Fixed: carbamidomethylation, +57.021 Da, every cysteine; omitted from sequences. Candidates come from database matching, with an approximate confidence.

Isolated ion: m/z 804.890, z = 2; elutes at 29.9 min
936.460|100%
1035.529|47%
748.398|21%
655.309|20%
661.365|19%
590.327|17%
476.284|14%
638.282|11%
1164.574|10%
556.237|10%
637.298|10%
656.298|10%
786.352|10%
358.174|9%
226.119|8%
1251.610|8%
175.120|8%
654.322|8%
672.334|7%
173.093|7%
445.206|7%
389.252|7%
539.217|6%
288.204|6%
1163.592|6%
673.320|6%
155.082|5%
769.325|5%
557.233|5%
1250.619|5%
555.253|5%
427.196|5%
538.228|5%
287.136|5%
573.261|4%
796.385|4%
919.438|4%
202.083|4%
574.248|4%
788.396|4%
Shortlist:
* ATANSQVMGSANSTLR with an M+1 precursor (80%)
* ATANSQ(+0.98)VMGSANSTLR (10%)
Taxon: Homo sapiens | Observed mass: 1607.765 Da (M+1 peak)
Assignments for the leading candidate: 155.082 b2-H2O | 173.093 b2 | 175.120 y1 | 202.083 internal NS | 226.119 b3-H2O | 287.136 internal TAN | 288.204 y2 | 358.174 b4 | 389.252 y3 | 427.196 b5-H2O | 445.206 b5 | 476.284 y4 | 555.253 b6-H2O | 556.237 b6-NH3 | 573.261 b6 | 590.327 y5 | 654.322 b7-H2O | 655.309 b7-NH3 | 661.365 y6 | 672.334 b7 | 748.398 y7 | 786.352 b8-NH3 | 788.396 y8-NH3 | 919.438 y9-NH3 | 936.460 y9 | 1035.529 y10 | 1163.592 y11 | 1250.619 y12

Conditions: The sample is from Homo sapiens. Peptides were generated by digestion with trypsin. Precursors were fragmented using HCD.